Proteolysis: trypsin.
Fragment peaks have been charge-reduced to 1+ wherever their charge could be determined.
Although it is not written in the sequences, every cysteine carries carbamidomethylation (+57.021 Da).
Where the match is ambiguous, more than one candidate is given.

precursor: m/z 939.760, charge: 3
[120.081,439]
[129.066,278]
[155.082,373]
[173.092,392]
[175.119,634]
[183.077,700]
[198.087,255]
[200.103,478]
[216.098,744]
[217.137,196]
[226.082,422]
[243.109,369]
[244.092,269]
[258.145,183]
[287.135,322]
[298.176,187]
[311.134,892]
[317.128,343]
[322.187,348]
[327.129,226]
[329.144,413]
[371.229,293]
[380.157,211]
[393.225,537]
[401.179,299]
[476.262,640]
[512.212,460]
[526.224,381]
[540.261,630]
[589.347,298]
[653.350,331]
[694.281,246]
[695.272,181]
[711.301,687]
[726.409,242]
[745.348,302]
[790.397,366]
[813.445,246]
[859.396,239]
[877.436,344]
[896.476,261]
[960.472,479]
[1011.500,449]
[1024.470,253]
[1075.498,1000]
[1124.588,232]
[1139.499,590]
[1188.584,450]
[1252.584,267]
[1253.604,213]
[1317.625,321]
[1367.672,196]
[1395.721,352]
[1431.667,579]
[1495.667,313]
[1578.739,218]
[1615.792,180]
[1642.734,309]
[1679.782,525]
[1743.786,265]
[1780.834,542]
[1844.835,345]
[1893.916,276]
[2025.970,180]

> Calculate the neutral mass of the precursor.
M = (m/z − 1.00728) × 3 = 2816.258 Da.

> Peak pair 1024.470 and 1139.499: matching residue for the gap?
The step is 115.029; aspartate (D) has residue mass 115.027 and matches it.

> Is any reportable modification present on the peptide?
The answer is yes: oxidation on M17 and oxidation on M21.

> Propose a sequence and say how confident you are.
* EAQNTNAMLTTFNEIDM(ox)SHIM(ox)AFR [0.99]

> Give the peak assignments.
175.119 y1, 322.187 y2, 393.225 y3, 540.261 y4, 653.350 y5, 790.397 y6, 877.436 y7, 1024.470 y8, 1139.499 y9, 1252.584 y10, 1495.667 y12, 1642.734 y13, 1743.786 y14, 1844.835 y15, 329.144 b3, 476.262 y4-CH4SO, 589.347 y5-CH4SO, 726.409 y6-CH4SO, 960.472 y8-CH4SO, 1075.498 y9-CH4SO, 1188.584 y10-CH4SO, 1317.625 y11-CH4SO, 1431.667 y12-CH4SO, 1578.739 y13-CH4SO, 1679.782 y14-CH4SO, 1780.834 y15-CH4SO, 1893.916 y16-CH4SO, 183.077 b2-H2O, 311.134 b3-H2O, 526.224 b5-H2O, 711.301 b7-H2O, 173.092 a2, 287.135 internal-TNA, 317.128 internal-NAM, 401.179 internal-NTNA, 120.081 imm. F

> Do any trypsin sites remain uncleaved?
Zero.

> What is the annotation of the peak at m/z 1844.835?
The m/z 1844.835 peak is y15, meaning the last 15 residues (TTFNEIDMSHIMAFR), charge 1+.

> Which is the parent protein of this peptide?
Dihydrolipoyllysine-residue succinyltransferase component of 2-oxoglutarate dehydrogenase complex, mitochondrial (LOC118278521, A0A9R0DHN7, Spodoptera frugiperda), residues 258 to 281 (other genes whose proteins hold it: 2).

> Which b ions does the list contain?
b3.